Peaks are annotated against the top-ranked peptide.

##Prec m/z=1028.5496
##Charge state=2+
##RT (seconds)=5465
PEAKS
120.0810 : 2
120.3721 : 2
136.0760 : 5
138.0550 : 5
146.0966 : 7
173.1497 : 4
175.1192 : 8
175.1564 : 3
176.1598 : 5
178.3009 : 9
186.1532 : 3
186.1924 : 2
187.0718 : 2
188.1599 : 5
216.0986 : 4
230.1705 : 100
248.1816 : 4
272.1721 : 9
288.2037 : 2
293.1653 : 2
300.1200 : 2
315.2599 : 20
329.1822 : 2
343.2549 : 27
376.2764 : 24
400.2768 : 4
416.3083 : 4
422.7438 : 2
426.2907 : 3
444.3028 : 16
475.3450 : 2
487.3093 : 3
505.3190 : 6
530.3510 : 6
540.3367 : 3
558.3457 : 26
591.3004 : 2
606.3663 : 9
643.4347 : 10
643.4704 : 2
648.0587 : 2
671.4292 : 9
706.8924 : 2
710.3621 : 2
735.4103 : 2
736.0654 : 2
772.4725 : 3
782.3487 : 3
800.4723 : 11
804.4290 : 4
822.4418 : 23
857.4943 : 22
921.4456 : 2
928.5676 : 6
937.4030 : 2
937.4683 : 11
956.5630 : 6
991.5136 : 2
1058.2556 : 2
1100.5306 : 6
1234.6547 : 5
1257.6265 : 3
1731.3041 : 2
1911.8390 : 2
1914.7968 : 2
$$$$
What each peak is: y1+ (376.2764), y2+ (505.3190), y3+ (606.3663), y4+ (735.4103), y5+ (822.4418), y6+ (937.4683), y7+ (1100.5306), b1+ (343.2549), b2+ (444.3028), b3+ (558.3457), b4+ (671.4292), b5+ (800.4723), b6+ (857.4943), b7+ (956.5630), b9+ (1234.6547), y2-H2O+ (487.3093), y5-H2O+ (804.4290), y8-H2O++ (591.3004), b2-H2O+ (426.2907), b3-H2O+ (540.3367), a1+ (315.2599), a2+ (416.3083), a3+ (530.3510), a4+ (643.4347), a5+ (772.4725), a7+ (928.5676), internal EG (187.0718), internal TN (216.0986), internal TNL (329.1822), Y immonium (136.0760), whole tag (230.1705)
Best hit: [+229.1629]-LTNLEGVYN[+0.9840]SETEK[+229.1629], 0.99
Mods: a TMT 6/10/11-plex tag on the N-terminus, deamidation on N9 and a TMT 6/10/11-plex tag on K14
Backbone bonds with an ion: 13 of 13
Protein's organism: Mus musculus
Order not fixed by the main ion series: none

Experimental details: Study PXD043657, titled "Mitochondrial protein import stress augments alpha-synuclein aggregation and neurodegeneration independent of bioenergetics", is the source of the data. The specimen is from Mus musculus. The sample: material: spinal cord, Triton X-100 insoluble fraction; extract: 0.5% Triton X-100 insoluble fraction. Peptides were generated by digestion with trypsin. Instrument of acquisition: Orbitrap Fusion Lumos.